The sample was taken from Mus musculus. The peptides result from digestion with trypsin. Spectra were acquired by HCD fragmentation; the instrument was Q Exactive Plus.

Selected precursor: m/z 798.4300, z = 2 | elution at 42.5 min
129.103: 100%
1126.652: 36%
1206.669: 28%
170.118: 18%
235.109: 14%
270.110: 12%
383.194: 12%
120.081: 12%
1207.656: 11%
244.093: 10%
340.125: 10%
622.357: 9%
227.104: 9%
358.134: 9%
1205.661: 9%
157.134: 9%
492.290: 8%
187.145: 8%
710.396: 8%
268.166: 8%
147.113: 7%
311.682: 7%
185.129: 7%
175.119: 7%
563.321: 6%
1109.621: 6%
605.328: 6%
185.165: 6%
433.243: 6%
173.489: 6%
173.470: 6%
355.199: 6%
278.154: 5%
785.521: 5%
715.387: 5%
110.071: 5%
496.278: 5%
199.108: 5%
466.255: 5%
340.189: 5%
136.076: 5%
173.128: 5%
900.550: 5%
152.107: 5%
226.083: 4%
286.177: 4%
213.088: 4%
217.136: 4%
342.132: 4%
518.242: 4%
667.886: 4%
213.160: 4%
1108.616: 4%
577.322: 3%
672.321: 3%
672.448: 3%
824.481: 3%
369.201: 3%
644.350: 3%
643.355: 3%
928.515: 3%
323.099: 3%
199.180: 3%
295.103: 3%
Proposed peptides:
  DFKPGDLIFAK(hib)MK: 40%
  anything else: 60%
Identified fragments: 120.081 Imm-F; 129.103 y1-H2O; 147.113 y1; 235.109 a2; 278.154 y2; 492.290 y3; 563.321 y4; 710.396 y5; 1108.616 y9; 1205.661 y10